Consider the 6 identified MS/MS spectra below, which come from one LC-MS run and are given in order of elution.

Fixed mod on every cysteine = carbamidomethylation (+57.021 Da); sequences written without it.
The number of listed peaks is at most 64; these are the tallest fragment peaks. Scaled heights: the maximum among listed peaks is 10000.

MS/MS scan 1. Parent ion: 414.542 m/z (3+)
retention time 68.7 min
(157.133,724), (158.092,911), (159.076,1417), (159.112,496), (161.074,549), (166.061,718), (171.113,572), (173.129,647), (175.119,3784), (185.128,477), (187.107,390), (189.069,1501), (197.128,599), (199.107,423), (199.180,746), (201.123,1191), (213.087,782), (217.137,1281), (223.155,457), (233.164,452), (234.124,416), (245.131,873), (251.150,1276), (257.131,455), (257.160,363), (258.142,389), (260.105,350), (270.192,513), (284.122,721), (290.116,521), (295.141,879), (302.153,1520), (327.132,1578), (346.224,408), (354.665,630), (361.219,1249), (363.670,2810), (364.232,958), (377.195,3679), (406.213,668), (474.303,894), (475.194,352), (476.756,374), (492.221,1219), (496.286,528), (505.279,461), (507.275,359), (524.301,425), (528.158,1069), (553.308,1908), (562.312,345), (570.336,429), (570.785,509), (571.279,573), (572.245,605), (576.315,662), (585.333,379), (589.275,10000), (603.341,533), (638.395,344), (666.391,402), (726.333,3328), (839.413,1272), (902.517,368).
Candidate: TGMLIHPDAMR
Estimated probability: 99%
Also possible: none
What each peak is:
m/z 158.092: y1-NH3
m/z 159.076: b2
m/z 161.074: internal GM-CO
m/z 175.119: y1
m/z 189.069: internal GM
m/z 213.087: internal PD
m/z 217.137: internal ML-CO
m/z 223.155: internal IH-CO
m/z 245.131: internal ML
m/z 251.150: internal IH
m/z 284.122: internal PDA
m/z 290.116: b3
m/z 295.141: y5(2+)
m/z 302.153: internal GML
m/z 354.665: y6-H2O(2+)
m/z 363.670: y6(2+)
m/z 364.232: internal LIH
m/z 377.195: y3
m/z 475.194: y4-NH3
m/z 476.756: y8(2+)
m/z 492.221: y4
m/z 570.785: y10(2+)
m/z 572.245: y5-NH3
m/z 589.275: y5
m/z 726.333: y6
m/z 839.413: y7
Probably mixed in: RIPEGLAVMQK (3+, m/z 414.57): b2 270.192, y3 406.213, b4 496.286, y4 505.279, b5 553.308, y5 576.315, b6 666.391

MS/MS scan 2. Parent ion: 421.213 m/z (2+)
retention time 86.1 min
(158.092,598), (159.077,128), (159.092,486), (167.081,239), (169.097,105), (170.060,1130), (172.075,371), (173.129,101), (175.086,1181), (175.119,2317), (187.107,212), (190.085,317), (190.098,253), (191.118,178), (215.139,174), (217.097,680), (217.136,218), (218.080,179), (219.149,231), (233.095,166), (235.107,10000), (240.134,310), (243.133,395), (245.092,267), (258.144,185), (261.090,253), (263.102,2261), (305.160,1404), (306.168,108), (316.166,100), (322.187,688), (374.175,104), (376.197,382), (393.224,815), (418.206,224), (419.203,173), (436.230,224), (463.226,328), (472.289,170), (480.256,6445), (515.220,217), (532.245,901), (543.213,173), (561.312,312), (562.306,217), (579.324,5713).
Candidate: DFVSAFR
Estimated probability: 99%
Also possible: none
What each peak is:
m/z 158.092: y1-NH3
m/z 159.077: internal SA
m/z 169.097: internal VS-H2O
m/z 175.119: y1
m/z 187.107: internal VS
m/z 235.107: a2
m/z 240.134: internal VSA-H2O
m/z 245.092: b2-H2O
m/z 258.144: internal VSA
m/z 263.102: b2
m/z 305.160: y2-NH3
m/z 322.187: y2
m/z 376.197: y3-NH3
m/z 393.224: y3
m/z 463.226: y4-NH3
m/z 480.256: y4
m/z 561.312: y5-H2O
m/z 579.324: y5

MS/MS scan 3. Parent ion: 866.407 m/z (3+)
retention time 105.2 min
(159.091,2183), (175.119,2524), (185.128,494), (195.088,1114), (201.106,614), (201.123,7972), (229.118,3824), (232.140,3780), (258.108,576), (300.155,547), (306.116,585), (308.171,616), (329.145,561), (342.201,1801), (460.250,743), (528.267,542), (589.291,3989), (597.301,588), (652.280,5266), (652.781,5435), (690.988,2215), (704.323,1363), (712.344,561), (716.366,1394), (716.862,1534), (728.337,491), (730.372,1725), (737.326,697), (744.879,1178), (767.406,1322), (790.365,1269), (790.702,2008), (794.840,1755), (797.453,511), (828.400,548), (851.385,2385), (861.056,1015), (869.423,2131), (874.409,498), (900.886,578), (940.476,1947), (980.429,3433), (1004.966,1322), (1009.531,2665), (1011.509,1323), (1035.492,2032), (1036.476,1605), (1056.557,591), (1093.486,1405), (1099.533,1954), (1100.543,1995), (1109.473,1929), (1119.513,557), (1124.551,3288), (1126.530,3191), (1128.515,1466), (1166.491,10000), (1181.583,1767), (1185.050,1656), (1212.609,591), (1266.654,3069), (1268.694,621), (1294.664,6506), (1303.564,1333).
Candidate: DILADLRPDDGIHGEEFDEVEGR
Estimated probability: 99%
Also possible: none
What each peak is:
m/z 175.119: y1
m/z 185.128: internal LA
m/z 195.088: internal HG
m/z 201.123: a2
m/z 229.118: b2
m/z 232.140: y2
m/z 300.155: internal LAD
m/z 308.171: internal GIH
m/z 342.201: b3
m/z 460.250: y4
m/z 528.267: b5
m/z 589.291: y5
m/z 652.280: y11(2+)
m/z 652.781: y11(2+) iso1
m/z 704.323: y6
m/z 716.366: b13(2+)
m/z 716.862: b13(2+) iso1
m/z 728.337: y13-H2O(2+)
m/z 737.326: y13(2+)
m/z 744.879: b14(2+)
m/z 790.365: y21(3+)
m/z 790.702: y21(3+) iso1
m/z 794.840: y14(2+)
m/z 797.453: b7
m/z 851.385: y7
m/z 900.886: y16(2+)
m/z 980.429: y8
m/z 1004.966: b18(2+)
m/z 1009.531: b9
m/z 1035.492: y18(2+)
m/z 1109.473: y9
m/z 1119.513: y20-H2O(2+)
m/z 1124.551: b10
m/z 1128.515: y20(2+)
m/z 1166.491: y10
m/z 1181.583: b11
m/z 1185.050: y21(2+)
m/z 1294.664: b12
m/z 1303.564: y11

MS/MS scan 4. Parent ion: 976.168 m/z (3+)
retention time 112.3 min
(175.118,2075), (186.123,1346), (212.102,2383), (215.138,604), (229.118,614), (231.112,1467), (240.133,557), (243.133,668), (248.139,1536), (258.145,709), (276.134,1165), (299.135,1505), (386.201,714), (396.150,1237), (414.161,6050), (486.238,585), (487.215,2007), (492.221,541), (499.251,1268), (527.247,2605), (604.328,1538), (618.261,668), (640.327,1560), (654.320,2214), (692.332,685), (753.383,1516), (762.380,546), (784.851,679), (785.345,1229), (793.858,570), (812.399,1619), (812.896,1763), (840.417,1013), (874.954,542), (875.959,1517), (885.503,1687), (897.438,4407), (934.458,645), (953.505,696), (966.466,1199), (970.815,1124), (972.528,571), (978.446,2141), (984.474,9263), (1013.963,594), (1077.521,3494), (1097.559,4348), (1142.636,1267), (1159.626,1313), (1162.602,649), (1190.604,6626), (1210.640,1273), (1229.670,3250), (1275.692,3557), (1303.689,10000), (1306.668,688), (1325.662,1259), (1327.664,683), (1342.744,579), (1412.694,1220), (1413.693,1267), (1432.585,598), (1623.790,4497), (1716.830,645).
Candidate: IETFDRTDVIIPNSDLISGSVTNYTR
Estimated probability: 99%
Also possible: none
What each peak is:
m/z 175.118: y1
m/z 212.102: internal PN
m/z 215.138: a2
m/z 229.118: internal DL
m/z 240.133: internal ISG-H2O
m/z 243.133: b2
m/z 258.145: internal ISG
m/z 299.135: internal PNS
m/z 414.161: internal PNSD
m/z 527.247: internal PNSDL
m/z 640.327: internal PNSDLI
m/z 654.320: y5
m/z 753.383: y6
m/z 762.380: b6
m/z 812.399: y15(2+)
m/z 812.896: y15(2+) iso1
m/z 840.417: y7
m/z 897.438: y8
m/z 966.466: y9-H2O
m/z 978.446: b8
m/z 984.474: y9
m/z 1077.521: b9
m/z 1097.559: y10
m/z 1162.602: a10
m/z 1190.604: b10
m/z 1210.640: y11
m/z 1275.692: a11
m/z 1303.689: b11
m/z 1325.662: y12
m/z 1412.694: y13
m/z 1413.693: y13 iso1
m/z 1623.790: y15
m/z 1716.830: b15

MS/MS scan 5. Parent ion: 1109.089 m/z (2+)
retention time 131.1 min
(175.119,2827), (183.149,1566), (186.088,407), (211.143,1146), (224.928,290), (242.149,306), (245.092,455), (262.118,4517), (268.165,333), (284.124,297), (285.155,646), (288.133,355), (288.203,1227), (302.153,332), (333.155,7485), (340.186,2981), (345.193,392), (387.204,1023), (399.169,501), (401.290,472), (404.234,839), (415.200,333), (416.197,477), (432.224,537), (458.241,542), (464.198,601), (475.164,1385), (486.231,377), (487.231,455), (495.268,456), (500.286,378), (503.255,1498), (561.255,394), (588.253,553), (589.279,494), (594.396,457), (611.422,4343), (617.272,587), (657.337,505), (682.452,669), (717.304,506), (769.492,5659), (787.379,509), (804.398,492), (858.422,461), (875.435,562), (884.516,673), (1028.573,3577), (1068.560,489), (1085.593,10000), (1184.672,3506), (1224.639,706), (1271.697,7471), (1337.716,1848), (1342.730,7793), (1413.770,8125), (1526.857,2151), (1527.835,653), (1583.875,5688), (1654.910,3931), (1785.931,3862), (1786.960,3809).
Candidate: FNAVMAGLAASVGGSDSAPLLLR
Estimated probability: 99%
Also possible: none
What each peak is:
m/z 175.119: y1
m/z 183.149: internal PL-CO
m/z 186.088: internal NA
m/z 211.143: internal PL
m/z 242.149: internal AGL
m/z 245.092: b2-NH3
m/z 262.118: b2
m/z 285.155: internal NAV
m/z 288.203: y2
m/z 302.153: internal AVM
m/z 333.155: b3
m/z 401.290: y3
m/z 415.200: b4-NH3
m/z 416.197: internal NAVM
m/z 432.224: b4
m/z 594.396: y5-NH3
m/z 611.422: y5
m/z 617.272: b6-NH3
m/z 769.492: y7
m/z 787.379: b8-NH3
m/z 858.422: b9-NH3
m/z 875.435: b9
m/z 884.516: y8
m/z 1028.573: y10
m/z 1068.560: y11-NH3
m/z 1085.593: y11
m/z 1184.672: y12
m/z 1271.697: y13
m/z 1342.730: y14
m/z 1413.770: y15
m/z 1526.857: y16
m/z 1583.875: y17
m/z 1654.910: y18

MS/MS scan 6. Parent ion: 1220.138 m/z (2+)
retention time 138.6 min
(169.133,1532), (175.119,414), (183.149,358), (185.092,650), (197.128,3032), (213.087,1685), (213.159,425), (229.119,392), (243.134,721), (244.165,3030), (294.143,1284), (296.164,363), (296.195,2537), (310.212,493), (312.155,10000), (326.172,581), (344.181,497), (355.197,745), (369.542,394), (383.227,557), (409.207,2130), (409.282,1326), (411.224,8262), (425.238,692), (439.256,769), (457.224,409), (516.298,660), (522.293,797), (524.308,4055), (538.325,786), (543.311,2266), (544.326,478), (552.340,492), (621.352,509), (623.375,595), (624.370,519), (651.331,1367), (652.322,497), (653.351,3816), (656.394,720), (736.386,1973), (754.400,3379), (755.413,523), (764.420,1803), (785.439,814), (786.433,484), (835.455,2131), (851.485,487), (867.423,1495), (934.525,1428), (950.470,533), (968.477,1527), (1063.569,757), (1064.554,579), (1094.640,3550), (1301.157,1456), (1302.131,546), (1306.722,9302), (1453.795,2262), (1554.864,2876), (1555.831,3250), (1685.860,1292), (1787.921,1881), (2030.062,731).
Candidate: DPVVLETMTFPDPVIEIAVEPK
Estimated probability: 99%
Also possible: none
What each peak is:
m/z 169.133: internal PV-CO
m/z 185.092: a2
m/z 197.128: internal PV
m/z 213.087: b2
m/z 213.159: internal VL
m/z 229.119: internal VE
m/z 243.134: internal LE
m/z 244.165: y2
m/z 294.143: b3-H2O
m/z 296.195: internal PVV
m/z 310.212: internal PVI
m/z 312.155: b3
m/z 326.172: internal VEP
m/z 344.181: internal LET
m/z 355.197: y3-H2O
m/z 383.227: a4
m/z 409.207: internal PDPV
m/z 409.282: internal PVVL
m/z 411.224: b4
m/z 425.238: internal DPVI
m/z 439.256: internal PVIE
m/z 522.293: internal PDPVI
m/z 524.308: b5
m/z 538.325: internal PVVLE
m/z 543.311: y5
m/z 552.340: internal PVIEI
m/z 623.375: internal PVIEIA
m/z 651.331: internal PDPVIE
m/z 653.351: b6
m/z 656.394: y6
m/z 736.386: b7-H2O
m/z 754.400: b7
m/z 785.439: y7
m/z 867.423: b8-H2O
m/z 968.477: b9-H2O
m/z 1064.554: y19(2+)
m/z 1094.640: y10
m/z 1306.722: y12
m/z 1453.795: y13
m/z 1685.860: y15

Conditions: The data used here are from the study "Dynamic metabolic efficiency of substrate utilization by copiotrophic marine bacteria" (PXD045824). The study covers Alteromonas macleodii and Ruegeria pomeroyi DSS-3. Recorded for this sample: strain: DSS-3; material: cells; medium: acetate. Peptides were generated by digestion with trypsin. Tandem mass spectra were obtained on Orbitrap Fusion.